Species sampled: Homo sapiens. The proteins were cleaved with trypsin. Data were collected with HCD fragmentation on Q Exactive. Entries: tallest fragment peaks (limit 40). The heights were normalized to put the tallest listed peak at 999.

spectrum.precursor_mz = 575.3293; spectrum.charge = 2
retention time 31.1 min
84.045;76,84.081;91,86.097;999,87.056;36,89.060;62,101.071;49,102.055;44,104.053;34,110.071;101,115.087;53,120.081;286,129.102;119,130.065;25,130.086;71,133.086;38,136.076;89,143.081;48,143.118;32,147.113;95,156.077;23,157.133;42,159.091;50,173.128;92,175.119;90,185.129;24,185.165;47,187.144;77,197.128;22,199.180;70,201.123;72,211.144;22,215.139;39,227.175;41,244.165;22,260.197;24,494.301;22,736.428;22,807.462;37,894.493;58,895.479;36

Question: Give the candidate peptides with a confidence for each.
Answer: AALSALESFLK 0.99

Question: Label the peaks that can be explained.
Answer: 147.113 is y1 | 260.197 is y2 | 494.301 is y4 | 736.428 is y6 | 807.462 is y7 | 894.493 is y8 | 143.081 is b2 | 129.102 is y1-H2O | 130.086 is y1-NH3 | 115.087 is a2 | 157.133 is int AL-CO | 173.128 is int LS-CO | 185.129 is int AL | 201.123 is int LS | 84.045 is E-H2O immonium | 84.081 is K-NH3 immonium | 86.097 is L/I immonium | 102.055 is E immonium | 120.081 is F immonium

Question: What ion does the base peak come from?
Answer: The peak at m/z 86.097 is the ion L/I immonium, which here means the immonium ion of leucine or isoleucine.

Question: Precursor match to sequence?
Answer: The error is -0.1 ppm, given a calculated m/z of 575.3293.

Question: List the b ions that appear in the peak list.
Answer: b2.